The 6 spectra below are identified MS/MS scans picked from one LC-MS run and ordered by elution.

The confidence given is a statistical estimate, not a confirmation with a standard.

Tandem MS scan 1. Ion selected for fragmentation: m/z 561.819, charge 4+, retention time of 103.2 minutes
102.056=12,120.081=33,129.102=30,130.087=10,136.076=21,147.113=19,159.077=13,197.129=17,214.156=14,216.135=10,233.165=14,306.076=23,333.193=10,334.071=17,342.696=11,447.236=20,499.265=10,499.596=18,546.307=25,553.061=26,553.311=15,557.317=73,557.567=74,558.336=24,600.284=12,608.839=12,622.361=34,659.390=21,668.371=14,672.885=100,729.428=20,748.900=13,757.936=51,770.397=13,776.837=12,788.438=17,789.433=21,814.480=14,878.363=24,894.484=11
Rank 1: QISKC[Carbamidomethyl]LGLTEAQTRELRLK - high, 90%
Species: Homo sapiens
Ion assignments:
- 147.113: y(1)
- 622.361: y(10)^2+
- 672.885: y(11)^2+
- 729.428: y(12)^2+
- 757.936: y(13)^2+
- 814.480: y(14)^2+
- 668.371: y(17)^3+
- 129.102: y(1)-H2O
- 130.087: y(1)-NH3
- 600.284: b(5)-NH3
- 214.156: a(2)
- 557.317: prec-H2O^4+
- 557.567: prec-NH3^4+
- 216.135: SK internal
- 102.056: Imm-E

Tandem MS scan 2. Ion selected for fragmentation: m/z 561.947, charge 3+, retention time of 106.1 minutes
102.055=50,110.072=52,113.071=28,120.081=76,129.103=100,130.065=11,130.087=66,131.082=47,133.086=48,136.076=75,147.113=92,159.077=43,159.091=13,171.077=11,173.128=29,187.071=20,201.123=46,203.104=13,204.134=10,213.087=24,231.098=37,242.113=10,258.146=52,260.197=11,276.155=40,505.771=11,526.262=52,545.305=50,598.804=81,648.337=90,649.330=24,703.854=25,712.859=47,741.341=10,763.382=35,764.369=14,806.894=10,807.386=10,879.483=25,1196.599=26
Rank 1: ASTEVGEMAKQYIEK - very high, 99%
Species: Homo sapiens
Ion assignments:
- 147.113: y(1)
- 276.155: y(2)
- 505.771: y(8)^2+
- 1196.599: y(10)
- 598.804: y(10)^2+
- 648.337: y(11)^2+
- 712.859: y(12)^2+
- 763.382: y(13)^2+
- 806.894: y(14)^2+
- 159.077: b(2)
- 129.103: y(1)-H2O
- 130.087: y(1)-NH3
- 258.146: y(2)-H2O
- 703.854: y(12)-H2O^2+
- 242.113: b(3)-H2O
- 131.082: a(2)
- 187.071: GE internal
- 203.104: TE-CO internal
- 213.087: TE-H2O internal
- 231.098: TE internal
- 102.055: Imm-E
- 136.076: Imm-Y

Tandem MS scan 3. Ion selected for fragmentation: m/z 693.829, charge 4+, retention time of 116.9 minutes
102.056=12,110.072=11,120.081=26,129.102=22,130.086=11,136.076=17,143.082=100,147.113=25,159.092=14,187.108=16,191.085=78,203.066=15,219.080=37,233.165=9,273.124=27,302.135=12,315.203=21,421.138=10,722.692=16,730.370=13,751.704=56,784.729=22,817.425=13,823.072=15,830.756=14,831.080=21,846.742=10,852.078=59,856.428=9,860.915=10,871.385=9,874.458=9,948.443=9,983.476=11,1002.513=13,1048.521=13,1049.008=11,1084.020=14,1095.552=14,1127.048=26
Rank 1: SMSDVSAEDVQNLRQLRYEEM[Oxidation]QK - high, 90%
Species: Homo sapiens
Ion assignments:
- 147.113: y(1)
- 722.692: y(17)^3+
- 1127.048: y(18)^2+
- 751.704: y(18)^3+
- 784.729: y(19)^3+
- 823.072: y(20)^3+
- 852.078: y(21)^3+
- 219.080: b(2)
- 421.138: b(4)
- 129.102: y(1)-H2O
- 130.086: y(1)-NH3
- 191.085: a(2)
- 187.108: VS internal
- 203.066: SD internal
- 302.135: SDV internal
- 102.056: Imm-E
- 136.076: Imm-Y

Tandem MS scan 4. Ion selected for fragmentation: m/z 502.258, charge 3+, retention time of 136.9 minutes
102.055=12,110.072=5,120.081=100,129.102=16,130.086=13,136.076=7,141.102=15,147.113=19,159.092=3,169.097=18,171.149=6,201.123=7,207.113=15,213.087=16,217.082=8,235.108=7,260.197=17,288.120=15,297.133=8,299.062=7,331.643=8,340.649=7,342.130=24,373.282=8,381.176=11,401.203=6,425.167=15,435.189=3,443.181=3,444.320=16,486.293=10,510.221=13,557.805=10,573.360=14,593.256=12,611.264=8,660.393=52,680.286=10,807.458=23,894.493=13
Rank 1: PAPDETSFSEALLK - very high, 99%
Species: Homo sapiens
Ion assignments:
- 147.113: y(1)
- 260.197: y(2)
- 373.282: y(3)
- 444.320: y(4)
- 573.360: y(5)
- 660.393: y(6)
- 807.458: y(7)
- 894.493: y(8)
- 169.097: b(2)
- 381.176: b(4)
- 510.221: b(5)
- 611.264: b(6)
- 129.102: y(1)-H2O
- 130.086: y(1)-NH3
- 593.256: b(6)-H2O
- 680.286: b(7)-H2O
- 141.102: a(2)
- 207.113: SF-CO internal
- 213.087: PD internal
- 217.082: SE internal
- 235.108: SF internal
- 288.120: SEA internal
- 342.130: PDE internal
- 401.203: SEAL internal
- 435.189: FSEA internal
- 443.181: PDET internal
- 102.055: Imm-E
- 120.081: Imm-F

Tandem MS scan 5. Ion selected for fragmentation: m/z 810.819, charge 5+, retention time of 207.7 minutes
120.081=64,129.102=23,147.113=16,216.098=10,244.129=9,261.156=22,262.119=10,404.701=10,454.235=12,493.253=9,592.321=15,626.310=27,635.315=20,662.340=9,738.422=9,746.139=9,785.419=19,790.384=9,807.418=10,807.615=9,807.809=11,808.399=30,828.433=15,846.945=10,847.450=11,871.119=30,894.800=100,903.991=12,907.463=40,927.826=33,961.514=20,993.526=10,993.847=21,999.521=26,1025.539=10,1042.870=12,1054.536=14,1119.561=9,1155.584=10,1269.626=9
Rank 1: LNHQVSEVFNTVAQELLQRSDEEGQALRGDAAVALNK - high, 90%
Species: Homo sapiens
Ion assignments:
- 147.113: y(1)
- 261.156: y(2)
- 785.419: y(22)^3+
- 828.433: y(23)^3+
- 871.119: y(24)^3+
- 894.800: y(25)^3+
- 927.826: y(26)^3+
- 961.514: y(27)^3+
- 999.521: y(28)^3+
- 493.253: b(4)
- 592.321: b(5)
- 808.399: b(7)
- 404.701: b(7)^2+
- 907.463: b(8)
- 454.235: b(8)^2+
- 1054.536: b(9)
- 1269.626: b(11)
- 635.315: b(11)^2+
- 129.102: y(1)-H2O
- 244.129: y(2)-NH3
- 790.384: b(7)-H2O
- 626.310: b(11)-H2O^2+
- 807.418: prec-NH3^5+
- 216.098: NT internal
- 262.119: FN internal
- 120.081: Imm-F
- 807.615: prec-NH3^5+ isotope
- 807.809: prec-NH3^5+ 2nd isotope

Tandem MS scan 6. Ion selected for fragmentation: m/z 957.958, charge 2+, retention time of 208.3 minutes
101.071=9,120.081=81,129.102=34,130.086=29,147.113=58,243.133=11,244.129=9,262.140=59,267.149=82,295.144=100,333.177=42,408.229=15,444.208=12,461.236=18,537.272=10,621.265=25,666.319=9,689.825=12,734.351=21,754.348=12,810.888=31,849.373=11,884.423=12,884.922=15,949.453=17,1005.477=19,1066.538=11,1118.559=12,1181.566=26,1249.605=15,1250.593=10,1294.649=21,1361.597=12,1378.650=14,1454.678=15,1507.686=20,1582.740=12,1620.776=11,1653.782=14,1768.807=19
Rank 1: FFIEEMIRDLC[Carbamidomethyl]QADK - very high, 99%
Species: Homo sapiens
Ion assignments:
- 147.113: y(1)
- 262.140: y(2)
- 333.177: y(3)
- 461.236: y(4)
- 621.265: y(5)
- 734.351: y(6)
- 849.373: y(7)
- 1005.477: y(8)
- 1118.559: y(9)
- 1249.605: y(10)
- 1378.650: y(11)
- 689.825: y(11)^2+
- 1507.686: y(12)
- 754.348: y(12)^2+
- 1620.776: y(13)
- 810.888: y(13)^2+
- 884.423: y(14)^2+
- 295.144: b(2)
- 408.229: b(3)
- 537.272: b(4)
- 666.319: b(5)
- 1066.538: b(8)
- 1181.566: b(9)
- 1294.649: b(10)
- 1454.678: b(11)
- 1582.740: b(12)
- 1653.782: b(13)
- 1768.807: b(14)
- 129.102: y(1)-H2O
- 130.086: y(1)-NH3
- 244.129: y(2)-H2O
- 444.208: y(4)-NH3
- 267.149: a(2)
- 949.453: prec-NH3^2+
- 243.133: IE internal
- 101.071: Imm-Q
- 120.081: Imm-F
- 884.922: y(14)^2+ isotope

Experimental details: Material from Homo sapiens was analysed. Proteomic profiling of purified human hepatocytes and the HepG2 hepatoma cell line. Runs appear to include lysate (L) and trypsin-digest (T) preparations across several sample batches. Enzymatic digestion was performed using trypsin. Precursors were fragmented using HCD.